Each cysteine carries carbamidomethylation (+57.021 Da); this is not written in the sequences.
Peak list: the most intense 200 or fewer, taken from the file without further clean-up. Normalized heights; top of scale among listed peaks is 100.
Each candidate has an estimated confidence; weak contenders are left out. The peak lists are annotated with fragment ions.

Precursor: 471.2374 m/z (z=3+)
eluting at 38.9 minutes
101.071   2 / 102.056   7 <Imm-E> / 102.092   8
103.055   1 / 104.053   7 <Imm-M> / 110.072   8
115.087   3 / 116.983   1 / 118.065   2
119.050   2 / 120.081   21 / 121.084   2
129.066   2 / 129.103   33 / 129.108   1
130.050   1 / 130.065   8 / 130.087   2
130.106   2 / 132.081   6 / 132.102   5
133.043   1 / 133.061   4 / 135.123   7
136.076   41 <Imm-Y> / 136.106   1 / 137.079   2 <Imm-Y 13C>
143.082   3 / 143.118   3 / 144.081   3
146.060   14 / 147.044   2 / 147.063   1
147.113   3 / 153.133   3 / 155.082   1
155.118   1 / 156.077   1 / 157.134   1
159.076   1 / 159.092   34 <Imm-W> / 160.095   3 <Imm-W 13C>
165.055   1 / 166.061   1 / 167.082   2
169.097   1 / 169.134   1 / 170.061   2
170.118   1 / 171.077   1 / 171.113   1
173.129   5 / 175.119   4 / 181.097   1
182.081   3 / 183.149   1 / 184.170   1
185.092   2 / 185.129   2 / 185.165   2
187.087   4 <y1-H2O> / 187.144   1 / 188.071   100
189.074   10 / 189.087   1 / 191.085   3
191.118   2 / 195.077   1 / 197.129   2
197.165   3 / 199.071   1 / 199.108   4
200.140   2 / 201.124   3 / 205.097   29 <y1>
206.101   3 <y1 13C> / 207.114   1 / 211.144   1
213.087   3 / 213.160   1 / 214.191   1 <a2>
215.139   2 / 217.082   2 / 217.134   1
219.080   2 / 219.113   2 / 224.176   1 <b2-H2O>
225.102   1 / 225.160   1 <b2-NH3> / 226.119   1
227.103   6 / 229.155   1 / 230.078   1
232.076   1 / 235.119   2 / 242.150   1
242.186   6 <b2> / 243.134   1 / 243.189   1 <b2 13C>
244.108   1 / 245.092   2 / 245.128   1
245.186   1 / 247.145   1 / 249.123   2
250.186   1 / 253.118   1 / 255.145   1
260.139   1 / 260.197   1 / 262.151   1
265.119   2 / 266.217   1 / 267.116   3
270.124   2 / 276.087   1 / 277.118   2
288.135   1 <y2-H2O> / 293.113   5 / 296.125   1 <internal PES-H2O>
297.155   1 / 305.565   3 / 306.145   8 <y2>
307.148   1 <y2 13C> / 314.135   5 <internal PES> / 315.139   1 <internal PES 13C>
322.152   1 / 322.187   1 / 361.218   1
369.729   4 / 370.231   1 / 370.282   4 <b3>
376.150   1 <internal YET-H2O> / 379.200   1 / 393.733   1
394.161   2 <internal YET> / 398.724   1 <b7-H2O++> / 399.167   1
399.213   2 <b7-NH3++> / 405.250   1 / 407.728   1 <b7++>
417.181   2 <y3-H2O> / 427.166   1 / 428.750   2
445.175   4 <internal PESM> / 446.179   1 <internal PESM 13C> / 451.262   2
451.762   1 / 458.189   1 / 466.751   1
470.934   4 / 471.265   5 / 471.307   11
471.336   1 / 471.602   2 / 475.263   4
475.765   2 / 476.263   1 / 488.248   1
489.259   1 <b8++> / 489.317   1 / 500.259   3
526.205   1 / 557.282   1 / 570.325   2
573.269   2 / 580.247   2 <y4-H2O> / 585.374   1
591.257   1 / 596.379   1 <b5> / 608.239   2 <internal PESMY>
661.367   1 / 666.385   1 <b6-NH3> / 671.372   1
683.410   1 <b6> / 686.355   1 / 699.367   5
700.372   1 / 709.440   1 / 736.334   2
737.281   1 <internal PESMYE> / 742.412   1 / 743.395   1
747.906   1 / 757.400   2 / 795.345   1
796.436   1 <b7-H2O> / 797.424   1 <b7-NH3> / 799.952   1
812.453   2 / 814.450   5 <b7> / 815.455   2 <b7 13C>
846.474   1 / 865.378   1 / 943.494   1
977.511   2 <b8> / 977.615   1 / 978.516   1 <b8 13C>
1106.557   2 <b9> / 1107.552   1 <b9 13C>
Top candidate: KLKPESMYETW (very strong, 99%)
Chemical formula: C65H98N14O19S; Share of listed intensity explained: 30%; Backbone bonds with an ion: 8 of 10; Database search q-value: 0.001; Peptide ends: one end was not made by the enzyme

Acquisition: The sample under study is from Mus musculus. Sample conditions: treatment: pulsed SILAC heavy lysine diet. Digested with trypsin. Spectra were acquired by HCD fragmentation.